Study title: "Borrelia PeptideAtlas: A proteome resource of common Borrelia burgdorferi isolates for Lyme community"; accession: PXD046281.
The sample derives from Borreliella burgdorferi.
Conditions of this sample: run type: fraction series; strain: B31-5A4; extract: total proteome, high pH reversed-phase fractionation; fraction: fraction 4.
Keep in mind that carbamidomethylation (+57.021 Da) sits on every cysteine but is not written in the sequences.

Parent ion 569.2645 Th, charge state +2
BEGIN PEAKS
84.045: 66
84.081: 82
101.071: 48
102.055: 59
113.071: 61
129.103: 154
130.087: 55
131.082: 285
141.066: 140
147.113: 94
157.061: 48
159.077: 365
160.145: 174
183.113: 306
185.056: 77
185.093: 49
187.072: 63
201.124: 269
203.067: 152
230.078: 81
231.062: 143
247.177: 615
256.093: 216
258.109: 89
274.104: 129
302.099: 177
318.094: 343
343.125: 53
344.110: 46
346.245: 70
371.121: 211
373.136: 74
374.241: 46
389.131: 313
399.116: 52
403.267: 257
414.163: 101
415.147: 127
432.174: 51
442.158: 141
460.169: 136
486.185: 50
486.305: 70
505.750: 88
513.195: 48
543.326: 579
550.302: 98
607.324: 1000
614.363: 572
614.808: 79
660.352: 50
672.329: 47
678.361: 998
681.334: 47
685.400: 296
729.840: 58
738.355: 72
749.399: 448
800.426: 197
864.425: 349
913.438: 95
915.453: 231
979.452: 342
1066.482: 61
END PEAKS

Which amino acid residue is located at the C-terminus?
That is lysine (K).

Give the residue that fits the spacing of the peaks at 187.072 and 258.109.
Delta = 71.037; match: alanine (A) (residue mass 71.037).

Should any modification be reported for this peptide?
Yes, the peptide bears deamidation on N2.

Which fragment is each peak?
mz,ion
147.11,y1 +K
187.07,b2 +AN(deam)
258.11,b3 +A
460.17,b5 +SD
129.10,y1-H2O
130.09,y1-NH3
442.16,b5-H2O
159.08,a2
432.17,a5
84.08,imm K-NH3

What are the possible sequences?
1) AN(deam)ASDNFNRK [90%]

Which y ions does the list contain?
y1.

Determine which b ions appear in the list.
b2, b3 and b5.

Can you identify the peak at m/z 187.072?
Peak at m/z 187.072, assigned b2: the first 2 residues (AN), charge 1+.